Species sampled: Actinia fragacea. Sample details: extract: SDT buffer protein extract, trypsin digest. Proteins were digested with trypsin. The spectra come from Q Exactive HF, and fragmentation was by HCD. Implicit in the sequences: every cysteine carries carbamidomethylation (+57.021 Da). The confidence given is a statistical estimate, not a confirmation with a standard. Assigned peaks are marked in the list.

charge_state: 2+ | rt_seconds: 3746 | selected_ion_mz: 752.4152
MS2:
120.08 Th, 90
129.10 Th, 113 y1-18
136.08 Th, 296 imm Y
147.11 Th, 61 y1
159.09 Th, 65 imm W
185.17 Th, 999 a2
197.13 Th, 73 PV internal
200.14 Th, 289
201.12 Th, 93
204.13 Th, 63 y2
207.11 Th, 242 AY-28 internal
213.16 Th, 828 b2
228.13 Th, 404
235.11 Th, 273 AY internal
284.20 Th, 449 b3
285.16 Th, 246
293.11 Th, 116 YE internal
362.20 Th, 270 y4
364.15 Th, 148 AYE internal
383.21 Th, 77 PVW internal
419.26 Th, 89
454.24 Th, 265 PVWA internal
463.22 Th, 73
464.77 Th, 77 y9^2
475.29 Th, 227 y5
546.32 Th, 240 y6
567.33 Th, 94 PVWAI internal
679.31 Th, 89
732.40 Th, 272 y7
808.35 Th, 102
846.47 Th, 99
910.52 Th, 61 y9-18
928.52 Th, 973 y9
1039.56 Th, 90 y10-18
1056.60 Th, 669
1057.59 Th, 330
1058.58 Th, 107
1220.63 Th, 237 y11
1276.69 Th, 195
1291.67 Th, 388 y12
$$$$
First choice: VIAYEPVWAIGTGK
Est. probability: 0.99
PTMs: none | Theoretical neutral mass: 1502.8133 Da | Precursor error: +1.7 ppm | Cleavages seen: 9 of 13 | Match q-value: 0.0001 | Observed mass: 1502.816 Da | Termini: one end was not made by the enzyme | Order taken from the database: V1-I2, Y4-E5, P6-V7, G11-T12